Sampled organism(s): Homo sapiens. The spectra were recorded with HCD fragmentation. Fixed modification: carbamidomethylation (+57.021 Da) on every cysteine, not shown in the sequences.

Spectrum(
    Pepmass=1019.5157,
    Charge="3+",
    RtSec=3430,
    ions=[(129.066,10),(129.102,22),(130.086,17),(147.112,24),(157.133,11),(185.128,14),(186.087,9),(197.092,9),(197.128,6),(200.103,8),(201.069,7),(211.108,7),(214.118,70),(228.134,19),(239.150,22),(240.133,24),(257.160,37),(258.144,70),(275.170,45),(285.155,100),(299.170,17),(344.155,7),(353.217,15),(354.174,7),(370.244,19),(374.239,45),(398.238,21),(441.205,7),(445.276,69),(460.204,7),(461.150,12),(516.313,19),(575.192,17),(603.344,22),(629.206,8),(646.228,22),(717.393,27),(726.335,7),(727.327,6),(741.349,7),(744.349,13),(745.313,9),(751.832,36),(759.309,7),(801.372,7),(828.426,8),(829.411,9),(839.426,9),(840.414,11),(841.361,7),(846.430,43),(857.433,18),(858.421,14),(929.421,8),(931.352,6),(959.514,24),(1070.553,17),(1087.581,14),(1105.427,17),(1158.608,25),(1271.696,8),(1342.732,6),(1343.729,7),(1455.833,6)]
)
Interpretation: [Acetyl]-NAISSGDLPCMENAVLALAQIENSAAVQK
Match confidence: 90%
Also possible: none
PTMs: acetylation on the N-terminus
Formula: C128H214N36O46S2
Theoretical neutral mass: 3055.4954 Da
Precursor mass error: +9.8 ppm
Bond coverage: 13 of 28
Organism: Homo sapiens
Neutral mass: 3055.525 Da
Residues whose order the peaks leave open: N1-L16
Peak annotations: 129.066 [a1]; 129.102 [y1-H2O]; 130.086 [y1-NH3]; 147.112 [y1]; 157.133 [int AI-CO]; 185.128 [int AI]; 186.087 [int NA]; 200.103 [a2]; 228.134 [int VQ]; 257.160 [y2-H2O]; 258.144 [y2-NH3]; 275.170 [y2]; 285.155 [int NAV]; 299.170 [int AVQ]; 344.155 [int NSAA]; 374.239 [y3]; 398.238 [int NAVL]; 445.276 [y4]; 516.313 [y5]; 603.344 [y6]; 717.393 [y7]; 828.426 [y8-H2O]; 829.411 [y8-NH3]; 846.430 [y8]; 959.514 [y9]; 1070.553 [y10-NH3]; 1087.581 [y10]; 1158.608 [y11]; 1271.696 [y12]; 1342.732 [y13]; 1343.729 [y13 13C]